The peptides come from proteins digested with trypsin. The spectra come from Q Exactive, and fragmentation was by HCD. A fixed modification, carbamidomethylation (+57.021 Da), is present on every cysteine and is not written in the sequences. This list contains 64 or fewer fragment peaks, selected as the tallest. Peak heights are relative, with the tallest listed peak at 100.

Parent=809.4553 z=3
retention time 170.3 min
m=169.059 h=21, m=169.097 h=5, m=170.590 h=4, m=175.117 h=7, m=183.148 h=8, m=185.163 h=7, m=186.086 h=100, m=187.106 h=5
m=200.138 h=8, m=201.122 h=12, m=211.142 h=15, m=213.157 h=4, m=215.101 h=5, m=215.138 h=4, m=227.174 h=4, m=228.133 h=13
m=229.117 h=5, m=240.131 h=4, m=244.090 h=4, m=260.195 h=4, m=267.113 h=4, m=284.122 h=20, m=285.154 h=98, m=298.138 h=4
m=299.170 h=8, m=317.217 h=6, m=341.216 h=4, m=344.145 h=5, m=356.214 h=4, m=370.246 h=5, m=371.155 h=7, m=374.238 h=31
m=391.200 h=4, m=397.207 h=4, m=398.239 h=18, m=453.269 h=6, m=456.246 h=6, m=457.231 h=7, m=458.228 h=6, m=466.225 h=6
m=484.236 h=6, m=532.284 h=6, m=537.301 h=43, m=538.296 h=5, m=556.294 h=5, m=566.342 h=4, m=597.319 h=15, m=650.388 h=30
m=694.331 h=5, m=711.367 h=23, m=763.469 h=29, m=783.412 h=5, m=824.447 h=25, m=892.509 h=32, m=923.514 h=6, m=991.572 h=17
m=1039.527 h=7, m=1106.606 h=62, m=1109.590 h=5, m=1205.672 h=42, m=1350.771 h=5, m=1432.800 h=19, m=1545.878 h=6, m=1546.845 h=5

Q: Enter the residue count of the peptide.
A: Length: 23 residues.

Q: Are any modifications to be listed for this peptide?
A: None to report.

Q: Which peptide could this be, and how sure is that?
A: GQVLPADSLLNIVDVELIYGGIK
Reliability: 0.99

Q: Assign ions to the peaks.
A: 260.195 y2 | 317.217 y3 | 374.238 y4 | 537.301 y5 | 650.388 y6 | 763.469 y7 | 892.509 y8 | 991.572 y9 | 1106.606 y10 | 1205.672 y11 | 1432.800 y13 | 1545.878 y14 | 186.086 b2 | 285.154 b3 | 398.239 b4 | 169.059 b2-NH3 | 370.246 a4 | 169.097 internal-PA | 183.148 internal-LP-CO | 185.163 internal-VL-CO | 187.106 internal-VD-CO | 200.138 internal-QV-CO | 201.122 internal-SL | 211.142 internal-LP | 213.157 internal-VL | 215.101 internal-VD | 227.174 internal-LL | 228.133 internal-QV | 229.117 internal-VE | 284.122 internal-PAD | 341.216 internal-QVL | 344.145 internal-DVE | 356.214 internal-ELI | 371.155 internal-PADS | 397.207 internal-LPAD | 484.236 internal-PADSL | 597.319 internal-PADSLL

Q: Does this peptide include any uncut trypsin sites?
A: The peptide contains none.

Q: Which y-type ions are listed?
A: y2, y3, y4, y5, y6, y7, y8, y9, y10, y11, y13 and y14.